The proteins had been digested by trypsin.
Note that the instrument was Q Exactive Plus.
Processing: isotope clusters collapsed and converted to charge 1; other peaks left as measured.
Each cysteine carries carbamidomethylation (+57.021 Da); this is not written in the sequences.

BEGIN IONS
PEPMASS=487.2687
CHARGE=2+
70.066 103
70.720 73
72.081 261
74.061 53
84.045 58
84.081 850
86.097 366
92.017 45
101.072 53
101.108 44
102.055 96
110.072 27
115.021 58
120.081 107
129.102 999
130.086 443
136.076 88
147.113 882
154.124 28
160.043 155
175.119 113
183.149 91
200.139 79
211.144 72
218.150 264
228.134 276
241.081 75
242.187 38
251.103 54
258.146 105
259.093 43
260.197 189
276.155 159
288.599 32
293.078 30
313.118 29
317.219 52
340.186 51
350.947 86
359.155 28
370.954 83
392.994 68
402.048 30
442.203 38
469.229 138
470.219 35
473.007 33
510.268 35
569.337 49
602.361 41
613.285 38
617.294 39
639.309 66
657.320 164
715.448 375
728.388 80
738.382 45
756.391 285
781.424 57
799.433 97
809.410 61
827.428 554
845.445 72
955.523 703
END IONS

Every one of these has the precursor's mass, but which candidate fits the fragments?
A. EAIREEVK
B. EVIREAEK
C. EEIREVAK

Choice C (EEIREVAK).

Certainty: 0.99
Identified fragments: imm(V) at 72.08; imm(E-H2O) at 84.05; imm(K-NH3) at 84.08; imm(L/I) at 86.10; imm(K) at 101.11; a1 at 102.06; y1-H2O at 129.10; y1-NH3 at 130.09; y1 at 147.11; y2-H2O at 200.14; y2 at 218.15; b2-H2O at 241.08; b2 at 259.09; y3 at 317.22; b4-H2O at 510.27; y5 at 602.36; b5-H2O at 639.31; b5 at 657.32; y6 at 715.45; b6-H2O at 738.38; b6 at 756.39; a7 at 799.43; b7-H2O at 809.41; b7 at 827.43